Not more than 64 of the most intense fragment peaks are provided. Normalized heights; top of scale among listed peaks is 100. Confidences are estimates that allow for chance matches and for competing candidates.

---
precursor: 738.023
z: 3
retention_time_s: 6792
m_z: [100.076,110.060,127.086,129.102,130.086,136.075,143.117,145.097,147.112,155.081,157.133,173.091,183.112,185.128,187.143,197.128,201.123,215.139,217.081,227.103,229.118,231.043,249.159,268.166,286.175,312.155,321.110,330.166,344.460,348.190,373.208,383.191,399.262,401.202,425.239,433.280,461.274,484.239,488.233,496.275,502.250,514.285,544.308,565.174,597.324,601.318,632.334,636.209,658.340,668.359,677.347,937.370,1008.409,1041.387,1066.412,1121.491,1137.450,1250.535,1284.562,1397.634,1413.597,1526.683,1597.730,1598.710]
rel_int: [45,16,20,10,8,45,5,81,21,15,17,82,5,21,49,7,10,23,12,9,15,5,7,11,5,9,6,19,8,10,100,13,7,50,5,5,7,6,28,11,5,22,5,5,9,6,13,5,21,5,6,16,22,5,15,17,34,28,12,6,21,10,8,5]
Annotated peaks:
* 147.11 = y1+
* 373.21 = y3+
* 488.23 = y4+
* 601.32 = y5+
* 658.34 = y6+
* 1066.41 = y7+
* 1137.45 = y8+
* 1250.54 = y9+
* 1413.60 = y10+
* 1526.68 = y11+
* 1597.73 = y12+
* 173.09 = b2+
* 286.18 = b3+
* 401.20 = b4+
* 502.25 = b5+
* 129.10 = y1-H2O+
* 130.09 = y1-NH3+
* 155.08 = b2-H2O+
* 268.17 = b3-H2O+
* 383.19 = b4-H2O+
* 484.24 = b5-H2O+
* 597.32 = b6-H2O+
* 668.36 = b7-H2O+
* 145.10 = a2+
* 157.13 = int LA-CO
* 185.13 = int LA
* 187.14 = int TL-CO
* 197.13 = int TL-H2O
* 201.12 = int LD-CO
* 215.14 = int TL
* 217.08 = int DT
* 227.10 = int PE
* 229.12 = int LD
* 312.16 = int TLD-H2O
* 330.17 = int TLD
* 348.19 = int ALY
* 399.26 = int TLAL
* 461.27 = int LALY
* 136.08 = immonium Y
Peptide call: ATLDTLALYLAC[Glutathione]GIDPEK (0.90)
Modified residues: glutathionylation on C12 | Monoisotopic mass: 2211.0439 Da | From protein: Tryptophan--tRNA ligase (trpS, P67589)

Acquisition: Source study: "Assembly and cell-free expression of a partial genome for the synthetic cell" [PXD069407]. The sample: material: cell-free expression reaction (PURE system); time: 16 h at 37 °C; extract: tryptic digest. Digest: trypsin. MS instrument: Q Exactive.